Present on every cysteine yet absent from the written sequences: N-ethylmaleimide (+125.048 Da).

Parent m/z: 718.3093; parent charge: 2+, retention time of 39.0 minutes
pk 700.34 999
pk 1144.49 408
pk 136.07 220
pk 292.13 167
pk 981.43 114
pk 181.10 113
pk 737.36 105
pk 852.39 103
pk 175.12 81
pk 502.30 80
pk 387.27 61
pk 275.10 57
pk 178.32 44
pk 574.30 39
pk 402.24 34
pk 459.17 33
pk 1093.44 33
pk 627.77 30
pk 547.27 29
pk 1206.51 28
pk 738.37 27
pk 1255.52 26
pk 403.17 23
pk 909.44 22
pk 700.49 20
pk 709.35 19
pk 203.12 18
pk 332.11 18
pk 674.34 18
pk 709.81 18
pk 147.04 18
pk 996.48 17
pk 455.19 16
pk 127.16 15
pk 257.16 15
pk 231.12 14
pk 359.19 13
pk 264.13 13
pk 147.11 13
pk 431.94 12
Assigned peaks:
175.12 y1 +R
402.24 y3 +NI
574.30 y5 +GD
737.36 y6 +Y
852.39 y7 +D
981.43 y8 +E
1144.49 y9 +Y
292.13 b2 +YQ
455.19 b3 +Y
1255.52 y10-17
627.77 y10-18^2
275.10 b2-17
264.13 a2
709.81 p-17^2
136.07 Y immonium
Call: YQYEDYGDNIR
Estimated confidence: 0.50
Other candidates: YQYEDYGDNLR, 0.50
Leucine and isoleucine cannot be told apart here.

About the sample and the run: Species in the dataset: Yarrowia lipolytica and Rhodotorula toruloides. Recorded for this sample: strain: IFO0880; material: cells; method: label-free data-dependent acquisition, Orbitrap Fusion Lumos. Peptides were produced with trypsin as the protease. Dissociation method: HCD.